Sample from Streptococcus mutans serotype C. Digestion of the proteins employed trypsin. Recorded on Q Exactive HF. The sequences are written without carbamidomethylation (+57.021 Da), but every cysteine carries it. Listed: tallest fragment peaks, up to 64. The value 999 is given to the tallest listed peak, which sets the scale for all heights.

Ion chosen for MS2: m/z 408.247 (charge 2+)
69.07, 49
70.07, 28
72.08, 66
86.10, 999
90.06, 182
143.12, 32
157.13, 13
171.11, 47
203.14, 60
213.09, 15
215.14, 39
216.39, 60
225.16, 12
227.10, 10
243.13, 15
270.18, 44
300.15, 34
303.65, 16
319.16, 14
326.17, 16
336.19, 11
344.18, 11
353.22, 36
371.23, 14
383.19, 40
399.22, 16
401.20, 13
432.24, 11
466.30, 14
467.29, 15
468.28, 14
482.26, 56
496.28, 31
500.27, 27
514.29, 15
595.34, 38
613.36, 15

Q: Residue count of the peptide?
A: Residues: 8.

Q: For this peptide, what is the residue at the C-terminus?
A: That is alanine (A).

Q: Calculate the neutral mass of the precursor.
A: A neutral mass of 814.479 Da follows from (m/z − 1.00728) × 2.

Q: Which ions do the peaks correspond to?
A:
72.08	immonium V
86.10	immonium L/I
90.06	y1
143.12	int GL-CO
171.11	int GL
203.14	y2
215.14	int TL
243.13	int LE
270.18	b3
300.15	int GLE
326.17	int LET-H2O
344.18	int LET
371.23	a4
399.22	b4
401.20	int GLET
482.26	b5-H2O
500.27	b5
595.34	b6-H2O
613.36	b6

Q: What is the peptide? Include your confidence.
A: VGLETLIA
Reliability: very strong, 99%
Alternative assignments: n/a

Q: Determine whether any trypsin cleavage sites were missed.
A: No missed sites.

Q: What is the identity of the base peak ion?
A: m/z 86.10 represents immonium L/I, namely the immonium ion of leucine or isoleucine.

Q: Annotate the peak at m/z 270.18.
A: m/z 270.18 = b3; the first 3 residues (VGL), charge 1+.